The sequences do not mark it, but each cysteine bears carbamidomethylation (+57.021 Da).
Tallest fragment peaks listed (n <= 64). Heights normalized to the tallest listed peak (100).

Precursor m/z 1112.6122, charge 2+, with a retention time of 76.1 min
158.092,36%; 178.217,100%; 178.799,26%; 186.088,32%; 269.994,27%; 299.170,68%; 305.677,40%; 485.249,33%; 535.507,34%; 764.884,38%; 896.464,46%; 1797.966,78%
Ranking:
  NAIKPVLIHLDNHSLWEPK [low, 60%]
Observed mass: 2223.210 Da
Fragment annotation:
896.464,y7
1797.966,y15
186.088,b2
299.170,b3
158.092,a2

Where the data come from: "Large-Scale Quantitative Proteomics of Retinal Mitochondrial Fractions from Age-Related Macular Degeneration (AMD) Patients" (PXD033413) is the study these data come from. The sample was sourced from Homo sapiens. Sample details: material: retinal pigment epithelium, organelle-enriched fraction; clinical group: no AMD (Minnesota Grading System stage 1). Digestion was done with trypsin. Instrument | Orbitrap Fusion Lumos.